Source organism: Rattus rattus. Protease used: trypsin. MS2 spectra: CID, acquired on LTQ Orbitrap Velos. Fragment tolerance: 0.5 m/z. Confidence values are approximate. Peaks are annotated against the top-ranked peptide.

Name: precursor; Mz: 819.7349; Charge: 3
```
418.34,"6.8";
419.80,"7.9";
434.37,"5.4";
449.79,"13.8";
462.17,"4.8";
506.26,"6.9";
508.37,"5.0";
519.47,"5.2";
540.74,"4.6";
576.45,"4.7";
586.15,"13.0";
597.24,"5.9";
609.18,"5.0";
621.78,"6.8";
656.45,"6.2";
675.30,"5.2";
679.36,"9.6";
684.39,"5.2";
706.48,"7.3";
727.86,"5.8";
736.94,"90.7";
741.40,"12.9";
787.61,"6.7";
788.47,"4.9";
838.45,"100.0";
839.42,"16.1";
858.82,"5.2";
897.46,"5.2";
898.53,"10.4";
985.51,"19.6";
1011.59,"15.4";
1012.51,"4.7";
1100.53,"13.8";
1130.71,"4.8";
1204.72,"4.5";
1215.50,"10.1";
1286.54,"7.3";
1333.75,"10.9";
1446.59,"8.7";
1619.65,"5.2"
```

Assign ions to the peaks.
597.24 -> y(5), 684.39 -> y(6), 741.40 -> y(7), 838.45 -> y(8), 419.80 -> y(8)²⁺, 985.51 -> y(9), 1100.53 -> y(10), 1215.50 -> y(11), 1286.54 -> y(12), 1446.59 -> y(13), 418.34 -> b(1), 519.47 -> b(2), 656.45 -> b(3), 898.53 -> b(5), 449.79 -> b(5)²⁺, 1011.59 -> b(6), 506.26 -> b(6)²⁺, 586.15 -> b(7)²⁺, 621.78 -> b(8)²⁺, 679.36 -> b(9)²⁺, 736.94 -> b(10)²⁺, 858.82 -> b(12)²⁺, 727.86 -> b(10)-H2O²⁺, 839.42 -> y(8) 13C, 1012.51 -> b(6) 13C

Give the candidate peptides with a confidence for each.
[+304.2054]-LTHLEIC[+57.0215]ADDFPGSSATYR, 99%

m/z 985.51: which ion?
The ion y(9) accounts for m/z 985.51: the last 9 residues (FPGSSATYR), charge 1+.

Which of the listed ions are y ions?
y5, y6, y7, y8, y9, y10, y11, y12 and y13.

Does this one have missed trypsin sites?
Missed cleavages: none.

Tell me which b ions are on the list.
b1, b2, b3, b5, b6, b7, b8, b9, b10 and b12.